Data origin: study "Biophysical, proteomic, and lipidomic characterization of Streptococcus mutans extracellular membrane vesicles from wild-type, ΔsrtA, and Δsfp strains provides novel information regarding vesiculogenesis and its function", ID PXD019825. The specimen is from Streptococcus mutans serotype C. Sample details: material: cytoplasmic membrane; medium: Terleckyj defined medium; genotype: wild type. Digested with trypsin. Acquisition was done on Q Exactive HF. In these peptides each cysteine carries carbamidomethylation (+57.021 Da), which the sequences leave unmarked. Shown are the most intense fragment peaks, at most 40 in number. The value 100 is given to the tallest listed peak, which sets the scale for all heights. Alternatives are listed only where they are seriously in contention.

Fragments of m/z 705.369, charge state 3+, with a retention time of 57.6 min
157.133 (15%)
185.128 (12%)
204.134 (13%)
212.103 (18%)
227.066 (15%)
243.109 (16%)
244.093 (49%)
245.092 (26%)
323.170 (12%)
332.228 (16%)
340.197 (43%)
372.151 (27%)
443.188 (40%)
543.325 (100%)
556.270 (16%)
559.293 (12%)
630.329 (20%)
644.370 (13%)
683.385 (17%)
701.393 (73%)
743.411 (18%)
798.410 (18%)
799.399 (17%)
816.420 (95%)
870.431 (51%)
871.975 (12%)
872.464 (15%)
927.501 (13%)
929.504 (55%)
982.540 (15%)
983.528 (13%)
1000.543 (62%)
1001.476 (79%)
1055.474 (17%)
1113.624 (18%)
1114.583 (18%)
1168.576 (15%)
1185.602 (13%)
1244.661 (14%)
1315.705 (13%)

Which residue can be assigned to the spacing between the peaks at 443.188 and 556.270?
The step is 113.082; leucine or isoleucine (L/I) has residue mass 113.084 and matches it.

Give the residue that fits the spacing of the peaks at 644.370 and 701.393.
The spacing of 57.023 matches glycine (G), whose residue mass is 57.021.

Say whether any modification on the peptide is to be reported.
No, none.

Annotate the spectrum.
204.134 = y2 +GK | 332.228 = y3 +K | 543.325 = y5 +PN | 644.370 = y6 +T | 701.393 = y7 +G | 816.420 = y8 +D | 929.504 = y9 +L | 1000.543 = y10 +A | 1113.624 = y11 +I | 1244.661 = y12 +M | 1315.705 = y13 +A | 871.975 = y17²⁺ | 244.093 = b2 +DQ | 372.151 = b3 +Q | 443.188 = b4 +A | 556.270 = b5 +I | 799.399 = b7 +DK | 870.431 = b8 +A | 1001.476 = b9 +M | 1185.602 = b11 +IA | 683.385 = y7-H2O | 798.410 = y8-H2O | 927.501 = y18-NH3²⁺ | 227.066 = b2-NH3 | 1168.576 = b11-NH3 | 157.133 = AI-CO internal | 185.128 = AI internal | 212.103 = PN internal | 340.197 = PNK internal

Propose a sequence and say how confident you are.
DQQAIDKAMIALDGTPNKGK (0.99)